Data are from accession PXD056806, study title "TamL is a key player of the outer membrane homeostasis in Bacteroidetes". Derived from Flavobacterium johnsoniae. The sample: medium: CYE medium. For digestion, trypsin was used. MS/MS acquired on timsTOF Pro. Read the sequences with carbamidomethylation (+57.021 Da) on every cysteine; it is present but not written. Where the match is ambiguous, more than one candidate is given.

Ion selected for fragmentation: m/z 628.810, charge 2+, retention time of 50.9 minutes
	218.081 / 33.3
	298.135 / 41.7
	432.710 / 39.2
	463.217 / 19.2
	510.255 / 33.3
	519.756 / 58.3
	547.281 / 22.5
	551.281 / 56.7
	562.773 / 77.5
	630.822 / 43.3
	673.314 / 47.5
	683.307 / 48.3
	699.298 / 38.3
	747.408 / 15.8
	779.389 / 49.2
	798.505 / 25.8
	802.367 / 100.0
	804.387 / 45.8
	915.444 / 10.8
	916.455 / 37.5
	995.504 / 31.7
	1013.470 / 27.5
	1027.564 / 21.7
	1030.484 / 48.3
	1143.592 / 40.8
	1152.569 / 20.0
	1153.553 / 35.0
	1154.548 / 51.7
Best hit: NINLEYYAEK (0.90)
Mods: none
Chemical formula: C57H85N13O19
Intensity explained: 17%
Backbone bonds with an ion: 4 of 9
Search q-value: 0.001
Protein match: AAA ATPase, central domain protein (Fjoh_2640, A5FGK6)
Location: 278-287
Neutral mass: 1255.605 Da
Residues the ladder does not order: N1-N3, Y7-K10
Assignments: y4 = 510.255 | y5 = 673.314 | y6 = 802.367 | y7 = 915.444